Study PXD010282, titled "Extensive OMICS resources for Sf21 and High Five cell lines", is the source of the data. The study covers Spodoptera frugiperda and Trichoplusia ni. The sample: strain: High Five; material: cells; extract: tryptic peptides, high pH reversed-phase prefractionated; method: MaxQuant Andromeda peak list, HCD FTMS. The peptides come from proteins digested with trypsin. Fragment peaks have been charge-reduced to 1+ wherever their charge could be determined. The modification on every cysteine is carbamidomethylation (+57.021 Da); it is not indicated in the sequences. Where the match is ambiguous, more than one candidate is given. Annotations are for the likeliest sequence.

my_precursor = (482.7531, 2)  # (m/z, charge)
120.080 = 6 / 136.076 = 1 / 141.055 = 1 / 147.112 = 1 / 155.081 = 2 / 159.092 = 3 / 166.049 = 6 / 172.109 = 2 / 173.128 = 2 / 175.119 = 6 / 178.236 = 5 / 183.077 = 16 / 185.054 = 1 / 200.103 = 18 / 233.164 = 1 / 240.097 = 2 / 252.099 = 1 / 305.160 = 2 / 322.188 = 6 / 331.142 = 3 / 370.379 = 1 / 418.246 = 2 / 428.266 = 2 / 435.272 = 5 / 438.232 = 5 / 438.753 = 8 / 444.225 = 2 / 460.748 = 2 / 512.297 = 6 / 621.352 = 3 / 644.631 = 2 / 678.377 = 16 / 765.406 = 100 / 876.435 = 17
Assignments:
imm F: 120.08
imm W: 159.09
a2+: 172.11
y1+: 175.12
b2-NH3+: 183.08
b2+: 200.10
y2-NH3+: 305.16
y2+: 322.19
int. SGW: 331.14
y3-NH3+: 418.25
y3+: 435.27
y7-H2O++: 438.23
int. SGWI: 444.23
y4+: 621.35
y5+: 678.38
y6+: 765.41
y7-NH3+: 876.44
Rank 1: AQSGWIFR (firm)
PTMs: none
Molecular formula: C45H65N13O11
Monoisotopic mass: 963.4926 Da
Precursor mass error: -1.0 ppm
Share of listed intensity explained: 83%
Neutral mass: 963.492 Da
Order taken from the database: A1-Q2